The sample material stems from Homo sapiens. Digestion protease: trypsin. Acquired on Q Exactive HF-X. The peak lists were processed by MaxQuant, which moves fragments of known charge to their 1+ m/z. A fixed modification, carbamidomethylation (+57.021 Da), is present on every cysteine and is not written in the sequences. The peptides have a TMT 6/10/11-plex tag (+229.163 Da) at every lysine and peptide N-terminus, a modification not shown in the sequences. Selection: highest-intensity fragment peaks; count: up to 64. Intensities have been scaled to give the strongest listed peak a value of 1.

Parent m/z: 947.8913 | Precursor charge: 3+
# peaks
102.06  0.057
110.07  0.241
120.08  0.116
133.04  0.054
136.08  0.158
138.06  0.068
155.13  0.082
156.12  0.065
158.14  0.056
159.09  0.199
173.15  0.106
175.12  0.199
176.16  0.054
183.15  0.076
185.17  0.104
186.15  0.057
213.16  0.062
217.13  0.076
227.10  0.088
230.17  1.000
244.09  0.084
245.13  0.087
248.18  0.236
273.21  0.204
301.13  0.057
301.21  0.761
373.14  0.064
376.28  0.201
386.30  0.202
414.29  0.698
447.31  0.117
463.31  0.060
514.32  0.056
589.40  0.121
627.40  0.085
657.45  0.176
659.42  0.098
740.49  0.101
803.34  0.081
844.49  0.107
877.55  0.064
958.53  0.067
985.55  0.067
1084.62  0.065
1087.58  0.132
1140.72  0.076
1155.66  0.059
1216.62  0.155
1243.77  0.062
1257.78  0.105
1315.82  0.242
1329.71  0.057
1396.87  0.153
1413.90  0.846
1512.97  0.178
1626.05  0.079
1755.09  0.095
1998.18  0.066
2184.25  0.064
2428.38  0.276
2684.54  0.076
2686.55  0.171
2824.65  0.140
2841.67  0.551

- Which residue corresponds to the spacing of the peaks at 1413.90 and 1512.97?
  The separation is 99.07, consistent with valine (V) at residue mass 99.07.

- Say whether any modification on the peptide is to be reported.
  No.

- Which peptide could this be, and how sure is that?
  ALPFWNEEIVPQIKEGKR - very high

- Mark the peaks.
  175.12 (y1), 589.40 (y3), 1413.90 (y8), 1512.97 (y9), 1626.05 (y10), 1755.09 (y11), 1998.18 (y13), 2184.25 (y14), 2428.38 (y16), 301.21 (b1), 414.29 (b2), 844.49 (b5), 958.53 (b6), 1087.58 (b7), 1216.62 (b8), 1329.71 (b9), 1155.66 (b16(2+)), 1396.87 (y8-17), 273.21 (a1), 386.30 (a2), 2841.67 (p), 185.17 (internal IV-28), 213.16 (internal IV), 217.13 (internal PF-28), 244.09 (internal NE), 245.13 (internal PF), 301.13 (internal WN), 373.14 (internal NEE), 803.34 (internal PFWNEE), 102.06 (imm. E), 120.08 (imm. F), 159.09 (imm. W), 230.17 (tag ion)